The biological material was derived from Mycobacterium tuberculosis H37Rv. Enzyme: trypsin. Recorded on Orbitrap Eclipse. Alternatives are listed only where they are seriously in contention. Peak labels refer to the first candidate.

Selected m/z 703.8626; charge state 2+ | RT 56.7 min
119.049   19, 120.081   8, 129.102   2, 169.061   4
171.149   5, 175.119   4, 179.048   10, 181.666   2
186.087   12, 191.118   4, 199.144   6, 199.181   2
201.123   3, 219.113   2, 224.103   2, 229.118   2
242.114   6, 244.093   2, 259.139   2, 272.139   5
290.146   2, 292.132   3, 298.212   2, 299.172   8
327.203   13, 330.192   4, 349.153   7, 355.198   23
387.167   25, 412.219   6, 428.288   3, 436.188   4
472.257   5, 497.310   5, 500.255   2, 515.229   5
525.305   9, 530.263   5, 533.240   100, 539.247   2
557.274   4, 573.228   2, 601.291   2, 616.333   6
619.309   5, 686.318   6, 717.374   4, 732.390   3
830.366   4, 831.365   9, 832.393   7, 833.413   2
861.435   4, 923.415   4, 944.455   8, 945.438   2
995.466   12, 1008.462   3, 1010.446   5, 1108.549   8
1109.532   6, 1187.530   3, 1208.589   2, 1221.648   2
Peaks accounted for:
y6	616.33
y7 +T	717.37
y8 +D	832.39
y9 +Y	995.47
y10 +I	1108.55
y11 +I	1221.65
b2 +GQ	186.09
b3 +I	299.17
y1-18	129.10
y2-17	201.12
b2-17	169.06
Ranked matches:
#1 GQIIYDTPATEAK [fairly high, 90%]
Molecular formula: C62H99N15O22
Calculated mass: 1405.7089 Da
Precursor mass error: +1.2 ppm
Bonds covered: 6 of 12
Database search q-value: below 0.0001
Source protein: Mce-family protein Mce4D (mce4D, I6XHD6)
Location: 385-397
Precursor neutral mass: 1405.711 Da